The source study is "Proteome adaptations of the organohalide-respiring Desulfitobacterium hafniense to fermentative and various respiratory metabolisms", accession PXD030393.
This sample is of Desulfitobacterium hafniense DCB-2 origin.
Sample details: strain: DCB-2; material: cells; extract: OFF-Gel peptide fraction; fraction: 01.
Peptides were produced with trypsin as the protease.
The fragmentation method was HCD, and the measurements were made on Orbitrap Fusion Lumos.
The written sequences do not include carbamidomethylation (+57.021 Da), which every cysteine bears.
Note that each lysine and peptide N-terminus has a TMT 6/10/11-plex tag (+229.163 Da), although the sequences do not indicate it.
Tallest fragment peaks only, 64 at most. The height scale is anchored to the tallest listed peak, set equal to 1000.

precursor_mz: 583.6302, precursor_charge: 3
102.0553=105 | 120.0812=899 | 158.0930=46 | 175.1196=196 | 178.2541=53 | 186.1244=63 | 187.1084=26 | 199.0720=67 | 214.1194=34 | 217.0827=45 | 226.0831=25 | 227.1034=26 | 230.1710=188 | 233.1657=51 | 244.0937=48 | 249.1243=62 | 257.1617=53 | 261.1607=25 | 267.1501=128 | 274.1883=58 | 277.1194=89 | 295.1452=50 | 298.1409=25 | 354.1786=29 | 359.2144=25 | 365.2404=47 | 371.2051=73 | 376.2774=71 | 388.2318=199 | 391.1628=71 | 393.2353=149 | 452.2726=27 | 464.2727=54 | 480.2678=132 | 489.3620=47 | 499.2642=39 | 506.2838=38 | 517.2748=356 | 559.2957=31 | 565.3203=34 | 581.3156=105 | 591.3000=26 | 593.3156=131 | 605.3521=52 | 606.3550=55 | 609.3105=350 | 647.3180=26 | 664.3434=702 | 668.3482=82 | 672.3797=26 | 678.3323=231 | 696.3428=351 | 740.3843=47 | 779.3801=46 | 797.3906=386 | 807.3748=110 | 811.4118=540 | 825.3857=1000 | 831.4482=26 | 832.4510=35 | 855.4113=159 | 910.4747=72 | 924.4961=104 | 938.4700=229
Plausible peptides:
* YSESELFFENVR	99%
Chemical formula: C77[13C]4H118N17[15N]O25
Monoisotopic mass: 1747.8620 Da
Backbone bonds with an ion: 11 of 11
Measured neutral mass: 1747.869 Da
Peak assignments:
102.0553=105 "immonium E" | 120.0812=899 "immonium F" | 158.0930=46 "y1-NH3" | 175.1196=196 "y1" | 178.2541=53 "unknown" | 186.1244=63 "int(NV-CO)" | 187.1084=26 "unknown" | 199.0720=67 "int(SE-H2O)" | 214.1194=34 "int(NV)" | 217.0827=45 "int(SE)" | 226.0831=25 "int(EN-H2O)" | 227.1034=26 "unknown" | 230.1710=188 "cleaved tag" | 233.1657=51 "int(LF-CO)" | 244.0937=48 "int(EN)" | 249.1243=62 "int(FE-CO)" | 257.1617=53 "y2-NH3" | 261.1607=25 "int(LF)" | 267.1501=128 "int(FF-CO)" | 274.1883=58 "y2" | 277.1194=89 "int(FE)" | 295.1452=50 "int(FF)" | 298.1409=25 "unknown" | 354.1786=29 "unknown" | 359.2144=25 "unknown" | 365.2404=47 "a1" | 371.2051=73 "y3-NH3" | 376.2774=71 "unknown" | 388.2318=199 "y3" | 391.1628=71 "int(FEN)" | 393.2353=149 "b1" | 452.2726=27 "a2" | 464.2727=54 "unknown" | 480.2678=132 "b2" | 489.3620=47 "unknown" | 499.2642=39 "y4-H2O" | 506.2838=38 "unknown" | 517.2748=356 "y4" | 559.2957=31 "unknown" | 565.3203=34 "unknown" | 581.3156=105 "a3" | 591.3000=26 "b3-H2O" | 593.3156=131 "unknown" | 605.3521=52 "unknown" | 606.3550=55 "unknown" | 609.3105=350 "b3" | 647.3180=26 "y5-NH3" | 664.3434=702 "y5" | 668.3482=82 "a4" | 672.3797=26 "unknown" | 678.3323=231 "b4-H2O" | 696.3428=351 "b4" | 740.3843=47 "unknown" | 779.3801=46 "unknown" | 797.3906=386 "a5" | 807.3748=110 "b5-H2O" | 811.4118=540 "y6" | 825.3857=1000 "b5" | 831.4482=26 "unknown" | 832.4510=35 "unknown" | 855.4113=159 "unknown" | 910.4747=72 "a6" | 924.4961=104 "y7" | 938.4700=229 "b6"